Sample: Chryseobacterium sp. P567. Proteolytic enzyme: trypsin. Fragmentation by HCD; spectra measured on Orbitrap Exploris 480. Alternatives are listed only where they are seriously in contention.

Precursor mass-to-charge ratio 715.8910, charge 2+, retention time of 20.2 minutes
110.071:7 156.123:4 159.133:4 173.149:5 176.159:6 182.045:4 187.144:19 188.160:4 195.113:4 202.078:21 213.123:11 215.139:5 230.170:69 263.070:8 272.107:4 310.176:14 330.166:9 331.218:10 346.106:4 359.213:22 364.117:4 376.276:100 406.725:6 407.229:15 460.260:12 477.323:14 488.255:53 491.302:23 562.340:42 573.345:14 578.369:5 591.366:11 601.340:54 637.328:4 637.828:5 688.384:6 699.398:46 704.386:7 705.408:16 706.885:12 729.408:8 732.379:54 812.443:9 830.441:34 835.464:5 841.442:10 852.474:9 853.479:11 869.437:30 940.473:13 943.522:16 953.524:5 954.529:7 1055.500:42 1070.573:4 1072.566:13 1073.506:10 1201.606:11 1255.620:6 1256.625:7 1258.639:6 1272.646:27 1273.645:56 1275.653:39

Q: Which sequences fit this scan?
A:
1. [TMT6plex]-EELMHADK[TMT6plex]	99%

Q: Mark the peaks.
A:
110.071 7 H immonium
156.123 4 unknown
159.133 4 unknown
173.149 5 unknown
176.159 6 unknown
182.045 4 unknown
187.144 19 unknown
188.160 4 unknown
195.113 4 unknown
202.078 21 unknown
213.123 11 unknown
215.139 5 unknown
230.170 69 cleaved tag
263.070 8 unknown
272.107 4 unknown
310.176 14 unknown
330.166 9 unknown
331.218 10 a1
346.106 4 unknown
359.213 22 b1
364.117 4 unknown
376.276 100 y1
406.725 6 unknown
407.229 15 unknown
460.260 12 a2
477.323 14 unknown
488.255 53 b2
491.302 23 y2
562.340 42 y3
573.345 14 a3
578.369 5 unknown
591.366 11 unknown
601.340 54 b3
637.328 4 unknown
637.828 5 unknown
688.384 6 unknown
699.398 46 y4
704.386 7 a4
705.408 16 unknown
706.885 12 parent-18^2
729.408 8 unknown
732.379 54 b4
812.443 9 unknown
830.441 34 y5
835.464 5 unknown
841.442 10 a5
852.474 9 unknown
853.479 11 unknown
869.437 30 b5
940.473 13 b6
943.522 16 y6
953.524 5 unknown
954.529 7 unknown
1055.500 42 b7
1070.573 4 unknown
1072.566 13 y7
1073.506 10 unknown
1201.606 11 unknown
1255.620 6 unknown
1256.625 7 unknown
1258.639 6 unknown
1272.646 27 unknown
1273.645 56 unknown
1275.653 39 unknown

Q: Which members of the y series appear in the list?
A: y1, y2, y3, y4, y5, y6 and y7.

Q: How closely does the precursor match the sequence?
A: m/z (calc) = 715.8893; error = +2.3 ppm.

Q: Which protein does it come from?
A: Ferritin (AOB46_17030, A0A0N0ZTX4, Chryseobacterium indologenes), residues 49 to 56 (not unique: other genes encoding it, 4).